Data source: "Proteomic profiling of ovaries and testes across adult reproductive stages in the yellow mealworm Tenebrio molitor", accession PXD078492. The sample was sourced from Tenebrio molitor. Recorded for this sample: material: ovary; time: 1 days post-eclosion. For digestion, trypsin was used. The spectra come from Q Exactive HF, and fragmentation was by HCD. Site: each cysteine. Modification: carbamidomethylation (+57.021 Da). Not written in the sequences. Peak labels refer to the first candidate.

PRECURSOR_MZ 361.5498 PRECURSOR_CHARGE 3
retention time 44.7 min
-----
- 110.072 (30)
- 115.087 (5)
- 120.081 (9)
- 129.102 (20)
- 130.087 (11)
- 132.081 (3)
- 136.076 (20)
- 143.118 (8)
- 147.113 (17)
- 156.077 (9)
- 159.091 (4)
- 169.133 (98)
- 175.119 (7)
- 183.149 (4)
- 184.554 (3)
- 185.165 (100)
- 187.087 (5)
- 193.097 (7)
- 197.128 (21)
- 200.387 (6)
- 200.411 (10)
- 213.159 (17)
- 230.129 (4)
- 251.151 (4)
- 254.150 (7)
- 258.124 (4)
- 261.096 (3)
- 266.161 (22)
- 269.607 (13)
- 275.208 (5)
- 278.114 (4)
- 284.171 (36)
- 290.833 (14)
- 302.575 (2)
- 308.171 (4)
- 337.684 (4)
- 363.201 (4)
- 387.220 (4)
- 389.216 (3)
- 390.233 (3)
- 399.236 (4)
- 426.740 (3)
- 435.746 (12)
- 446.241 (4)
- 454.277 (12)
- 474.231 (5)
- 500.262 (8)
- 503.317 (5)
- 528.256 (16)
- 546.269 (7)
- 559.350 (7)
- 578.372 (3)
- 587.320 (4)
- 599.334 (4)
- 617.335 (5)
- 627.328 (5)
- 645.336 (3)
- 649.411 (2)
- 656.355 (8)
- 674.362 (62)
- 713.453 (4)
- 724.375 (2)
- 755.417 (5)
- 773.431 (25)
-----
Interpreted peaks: 147.113 y1 +K, 284.171 y2 +H, 454.277 y4 +GI, 617.335 y5 +Y, 674.362 y6 +G, 337.684 y6^2+, 773.431 y7 +V, 387.220 y7^2+, 435.746 y8^2+ +P, 290.833 y8^3+, 213.159 b2 +LV, 129.102 y1-18, 130.087 y1-17, 266.161 y2-18, 185.165 a2, 169.133 internal VP-28, 197.128 internal VP, 251.151 internal IH, 254.150 internal PVG, 278.114 internal GYG, 308.171 internal GIH, 474.231 internal PVGYG, 587.320 internal PVGYGI, 110.072 imm. H, 136.076 imm. Y
Plausible peptides:
1. LVPVGYGIHK [0.99]
Mods: none | Molecular formula: C52H83N13O12 | Explained intensity: 72% | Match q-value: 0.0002 | Protein: SUN domain-containing protein (GEV33_013238, A0A8J6H8V3) | Observed mass: 1081.628 Da